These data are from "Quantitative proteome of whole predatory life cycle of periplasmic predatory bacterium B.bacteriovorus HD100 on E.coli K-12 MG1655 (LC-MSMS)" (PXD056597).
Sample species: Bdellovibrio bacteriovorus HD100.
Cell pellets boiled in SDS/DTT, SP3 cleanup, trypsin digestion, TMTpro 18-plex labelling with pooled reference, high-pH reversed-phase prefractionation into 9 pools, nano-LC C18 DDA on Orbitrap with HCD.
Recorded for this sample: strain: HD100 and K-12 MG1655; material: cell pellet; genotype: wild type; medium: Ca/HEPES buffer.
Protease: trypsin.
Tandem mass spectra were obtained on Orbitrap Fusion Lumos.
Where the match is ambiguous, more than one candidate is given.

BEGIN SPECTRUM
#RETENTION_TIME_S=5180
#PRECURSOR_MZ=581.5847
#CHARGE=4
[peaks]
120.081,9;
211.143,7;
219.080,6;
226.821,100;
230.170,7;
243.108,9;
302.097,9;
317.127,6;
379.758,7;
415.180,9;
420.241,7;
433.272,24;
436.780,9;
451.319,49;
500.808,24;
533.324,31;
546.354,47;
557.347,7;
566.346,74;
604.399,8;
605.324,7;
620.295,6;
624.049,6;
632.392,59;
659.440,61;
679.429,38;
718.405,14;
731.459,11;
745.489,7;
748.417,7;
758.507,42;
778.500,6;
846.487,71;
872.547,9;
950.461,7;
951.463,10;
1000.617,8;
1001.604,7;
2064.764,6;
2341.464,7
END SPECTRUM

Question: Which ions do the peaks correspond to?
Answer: 451.319 = y1, 566.346 = y2, 679.429 = y3, 778.500 = y4, 433.272 = b1, 546.354 = b2, 659.440 = b3, 758.507 = b4, 872.547 = b5, 1000.617 = b6, 243.108 = NQ internal, 302.097 = GED internal, 415.180 = LGED internal

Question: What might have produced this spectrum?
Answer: (+304.21)-QLLVNQLGEDMVLDK(+304.21) 99%

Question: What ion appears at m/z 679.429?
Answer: For m/z 679.429, the assignment is y3: the last 3 residues (LDK), charge 1+.